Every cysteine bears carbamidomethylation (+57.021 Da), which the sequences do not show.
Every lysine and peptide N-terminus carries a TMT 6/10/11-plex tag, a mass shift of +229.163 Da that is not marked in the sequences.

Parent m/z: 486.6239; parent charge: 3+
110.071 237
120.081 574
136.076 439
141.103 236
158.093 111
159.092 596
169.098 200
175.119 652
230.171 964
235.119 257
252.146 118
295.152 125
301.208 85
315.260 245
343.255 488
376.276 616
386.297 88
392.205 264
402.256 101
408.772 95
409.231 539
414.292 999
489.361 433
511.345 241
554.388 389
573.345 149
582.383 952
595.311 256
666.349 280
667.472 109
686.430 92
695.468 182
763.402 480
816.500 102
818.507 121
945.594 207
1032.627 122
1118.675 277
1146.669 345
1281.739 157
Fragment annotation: 175.119 y1 +R; 409.231 y3 +PH; 595.311 y4 +W; 666.349 y5 +A; 763.402 y6 +P; 343.255 b1 +L; 414.292 b2 +A; 511.345 b3 +P; 582.383 b4 +A; 695.468 b5 +L; 158.093 y1-17; 295.152 y2-17; 392.205 y3-17; 315.260 a1; 386.297 a2; 554.388 a4; 667.472 a5; 141.103 internal AP-28; 169.098 internal AP; 235.119 internal PH; 110.071 Imm-H; 159.092 Imm-W; 230.171 cleaved tag
Putative peptide: LAPALPAWPHR
Conf.: 99%
Alternative assignments: none in contention
Formula: C67[13C]4H109N18[15N]O14
Monoisotopic mass: 1456.8506 Da
Error: -0.5 ppm
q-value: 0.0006
Source protein: 28S rRNA (cytosine-C(5))-methyltransferase (NSUN5, Q96P11)
Residues: 383-393
Measured neutral mass: 1456.850 Da
Order not fixed by the main ion series: P9-H10

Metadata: The sample is from Homo sapiens. Sample details: strain: iPSC line with NKX2-1 GFP and SFTPC tdTomato reporters; material: iPSC-derived alveolar epithelial type 2 cells; genotype: doxycycline-inducible KRAS G12D in AAVS1; extract: whole proteome; tmt mix: doxycycline vs vehicle. Digestion was done with trypsin. Data acquired on Q Exactive HF-X. Fragments with a clear isotope pattern were recalculated as singly charged ions.